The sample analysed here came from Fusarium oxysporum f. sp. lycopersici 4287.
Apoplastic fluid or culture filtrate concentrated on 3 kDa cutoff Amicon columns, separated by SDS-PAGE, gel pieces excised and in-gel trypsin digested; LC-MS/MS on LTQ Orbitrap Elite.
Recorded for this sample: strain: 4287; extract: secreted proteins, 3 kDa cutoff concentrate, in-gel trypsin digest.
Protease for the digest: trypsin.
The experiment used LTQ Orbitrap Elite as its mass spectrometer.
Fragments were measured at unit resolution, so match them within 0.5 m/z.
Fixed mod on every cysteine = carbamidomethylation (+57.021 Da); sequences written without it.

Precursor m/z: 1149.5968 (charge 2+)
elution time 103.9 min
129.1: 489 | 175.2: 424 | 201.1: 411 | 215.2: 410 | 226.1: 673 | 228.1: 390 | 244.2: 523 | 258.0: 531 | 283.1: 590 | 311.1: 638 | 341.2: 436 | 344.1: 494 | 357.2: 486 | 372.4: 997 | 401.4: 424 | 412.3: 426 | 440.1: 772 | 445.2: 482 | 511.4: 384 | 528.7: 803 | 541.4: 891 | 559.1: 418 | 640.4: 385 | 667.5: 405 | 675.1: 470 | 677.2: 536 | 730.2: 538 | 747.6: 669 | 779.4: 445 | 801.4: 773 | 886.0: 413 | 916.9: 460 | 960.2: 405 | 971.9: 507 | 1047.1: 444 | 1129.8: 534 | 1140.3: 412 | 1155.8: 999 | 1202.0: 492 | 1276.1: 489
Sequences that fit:
- EAGAETVQIDEPVLVFDLPQK 0.90
Share of listed intensity explained: 25%
Bond coverage: 6 of 20
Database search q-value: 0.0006
Protein: 5-methyltetrahydropteroyltriglutamate--homocysteine S-methyltransferase (FOXG_12759, A0A0J9VR29)
Residues: 200-220
Organism: Fusarium oxysporum
Order taken from the database: E1-A2, A4-T6, V7-E11, P12-V15, F16-L18, P19-K21
Fragment annotation:
129.1: 489 = ? | 175.2: 424 = ? | 201.1: 411 = b2 | 215.2: 410 = ? | 226.1: 673 = ? | 228.1: 390 = ? | 244.2: 523 = ? | 258.0: 531 = b3 | 283.1: 590 = ? | 311.1: 638 = ? | 341.2: 436 = ? | 344.1: 494 = ? | 357.2: 486 = ? | 372.4: 997 = y3 | 401.4: 424 = ? | 412.3: 426 = ? | 440.1: 772 = ? | 445.2: 482 = ? | 511.4: 384 = ? | 528.7: 803 = ? | 541.4: 891 = b6-H2O | 559.1: 418 = b6 | 640.4: 385 = b7-H2O | 667.5: 405 = ? | 675.1: 470 = ? | 677.2: 536 = ? | 730.2: 538 = ? | 747.6: 669 = y6 | 779.4: 445 = ? | 801.4: 773 = ? | 886.0: 413 = ? | 916.9: 460 = ? | 960.2: 405 = ? | 971.9: 507 = ? | 1047.1: 444 = ? | 1129.8: 534 = ? | 1140.3: 412 = ? | 1155.8: 999 = y10 | 1202.0: 492 = ? | 1276.1: 489 = ?